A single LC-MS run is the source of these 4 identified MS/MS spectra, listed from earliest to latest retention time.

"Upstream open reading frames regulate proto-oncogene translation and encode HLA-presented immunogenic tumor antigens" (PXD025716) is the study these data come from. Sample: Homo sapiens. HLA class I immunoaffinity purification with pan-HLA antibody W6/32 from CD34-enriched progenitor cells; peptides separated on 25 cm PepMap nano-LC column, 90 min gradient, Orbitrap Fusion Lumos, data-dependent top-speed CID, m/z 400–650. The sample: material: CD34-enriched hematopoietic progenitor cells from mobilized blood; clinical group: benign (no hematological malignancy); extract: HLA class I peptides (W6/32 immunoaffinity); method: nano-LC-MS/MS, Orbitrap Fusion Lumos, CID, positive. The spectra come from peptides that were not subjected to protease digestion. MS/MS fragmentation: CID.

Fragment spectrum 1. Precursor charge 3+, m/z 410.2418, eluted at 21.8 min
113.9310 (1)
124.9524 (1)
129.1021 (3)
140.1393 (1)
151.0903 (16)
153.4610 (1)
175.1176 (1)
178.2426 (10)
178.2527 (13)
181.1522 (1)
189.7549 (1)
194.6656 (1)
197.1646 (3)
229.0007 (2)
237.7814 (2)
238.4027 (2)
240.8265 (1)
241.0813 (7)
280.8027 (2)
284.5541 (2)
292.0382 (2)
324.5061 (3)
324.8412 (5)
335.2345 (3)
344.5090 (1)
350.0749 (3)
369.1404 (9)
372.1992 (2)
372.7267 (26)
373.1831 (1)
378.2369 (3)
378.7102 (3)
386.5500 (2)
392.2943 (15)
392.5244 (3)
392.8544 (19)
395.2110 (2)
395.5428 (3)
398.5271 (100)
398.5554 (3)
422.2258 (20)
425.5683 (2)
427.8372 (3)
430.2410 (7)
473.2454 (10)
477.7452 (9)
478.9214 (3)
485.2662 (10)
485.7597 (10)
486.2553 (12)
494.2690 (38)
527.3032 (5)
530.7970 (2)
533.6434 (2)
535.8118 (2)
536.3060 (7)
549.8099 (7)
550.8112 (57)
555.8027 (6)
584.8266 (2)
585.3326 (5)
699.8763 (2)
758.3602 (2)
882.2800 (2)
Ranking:
1) KIQDSLGGRVR (0.95)
Assigned peaks:
175.1176 y1
372.7267 y7++
430.2410 y8++
485.2662 b4
485.7597 y9-NH3++
494.2690 y9++
527.3032 y5-NH3
550.8112 y10++

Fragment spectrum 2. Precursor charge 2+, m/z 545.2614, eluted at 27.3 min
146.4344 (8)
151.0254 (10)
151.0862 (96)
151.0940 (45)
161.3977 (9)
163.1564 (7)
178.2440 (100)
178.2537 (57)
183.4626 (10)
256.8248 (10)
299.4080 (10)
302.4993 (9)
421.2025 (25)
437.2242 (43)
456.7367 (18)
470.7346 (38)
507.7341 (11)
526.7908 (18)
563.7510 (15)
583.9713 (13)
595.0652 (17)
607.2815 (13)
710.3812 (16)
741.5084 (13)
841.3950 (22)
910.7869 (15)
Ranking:
1) SEYARPHVM (0.95)
Assigned peaks:
421.2025 b7++
437.2242 y7++
470.7346 b8++
607.2815 b5
710.3812 y6
841.3950 b7

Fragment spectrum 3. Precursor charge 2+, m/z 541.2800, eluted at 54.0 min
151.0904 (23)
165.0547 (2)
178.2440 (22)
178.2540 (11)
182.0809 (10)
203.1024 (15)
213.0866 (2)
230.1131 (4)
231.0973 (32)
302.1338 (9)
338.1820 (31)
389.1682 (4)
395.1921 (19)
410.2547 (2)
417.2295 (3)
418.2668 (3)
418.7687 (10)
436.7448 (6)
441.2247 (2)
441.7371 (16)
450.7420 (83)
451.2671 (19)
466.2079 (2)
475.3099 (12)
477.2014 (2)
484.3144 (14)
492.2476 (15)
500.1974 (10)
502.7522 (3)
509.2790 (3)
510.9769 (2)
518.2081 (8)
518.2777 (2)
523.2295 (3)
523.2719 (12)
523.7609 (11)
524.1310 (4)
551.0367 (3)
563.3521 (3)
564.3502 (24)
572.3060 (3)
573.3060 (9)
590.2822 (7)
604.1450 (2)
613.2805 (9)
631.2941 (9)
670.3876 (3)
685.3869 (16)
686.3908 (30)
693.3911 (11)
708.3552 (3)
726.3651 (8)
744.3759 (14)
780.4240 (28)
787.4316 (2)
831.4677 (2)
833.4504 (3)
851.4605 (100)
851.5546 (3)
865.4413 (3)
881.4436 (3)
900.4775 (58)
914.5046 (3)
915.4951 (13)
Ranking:
1) TEASELLRY (0.99)
Assigned peaks:
182.0809 y1
203.1024 a2
213.0866 b2-H2O
231.0973 b2
302.1338 b3
338.1820 y2
389.1682 b4
417.2295 y7-H2O++
441.7371 b8-H2O++
450.7420 b8++
451.2671 y3
500.1974 b5-H2O
518.2081 b5
564.3502 y4
613.2805 b6-H2O
631.2941 b6
693.3911 y5
726.3651 b7-H2O
744.3759 b7
780.4240 y6
833.4504 y7-H2O
851.4605 y7
900.4775 b8

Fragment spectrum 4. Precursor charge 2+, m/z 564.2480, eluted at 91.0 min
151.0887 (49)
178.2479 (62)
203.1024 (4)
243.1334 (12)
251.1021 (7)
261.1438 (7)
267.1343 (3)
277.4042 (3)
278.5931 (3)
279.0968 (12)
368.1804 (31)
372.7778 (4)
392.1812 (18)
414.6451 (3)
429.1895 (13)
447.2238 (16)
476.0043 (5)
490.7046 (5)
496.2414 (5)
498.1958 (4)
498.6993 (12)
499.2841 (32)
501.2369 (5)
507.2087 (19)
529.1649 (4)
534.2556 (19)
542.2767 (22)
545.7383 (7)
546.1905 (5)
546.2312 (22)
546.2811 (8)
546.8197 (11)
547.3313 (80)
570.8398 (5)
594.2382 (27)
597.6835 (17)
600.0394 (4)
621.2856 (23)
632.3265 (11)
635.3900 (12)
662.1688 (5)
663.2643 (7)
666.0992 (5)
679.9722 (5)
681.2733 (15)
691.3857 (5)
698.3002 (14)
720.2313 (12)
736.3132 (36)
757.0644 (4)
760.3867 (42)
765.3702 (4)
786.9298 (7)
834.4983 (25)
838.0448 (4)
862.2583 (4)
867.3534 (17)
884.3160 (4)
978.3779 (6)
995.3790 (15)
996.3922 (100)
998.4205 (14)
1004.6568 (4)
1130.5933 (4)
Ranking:
1) DYIDSSWEL (0.99)
Assigned peaks:
243.1334 y2-H2O
251.1021 a2
261.1438 y2
279.0968 b2
392.1812 b3
447.2238 y3
507.2087 b4
534.2556 y4
594.2382 b5
621.2856 y5
663.2643 b6-H2O
681.2733 b6
736.3132 y6
867.3534 b7
978.3779 b8-H2O
996.3922 b8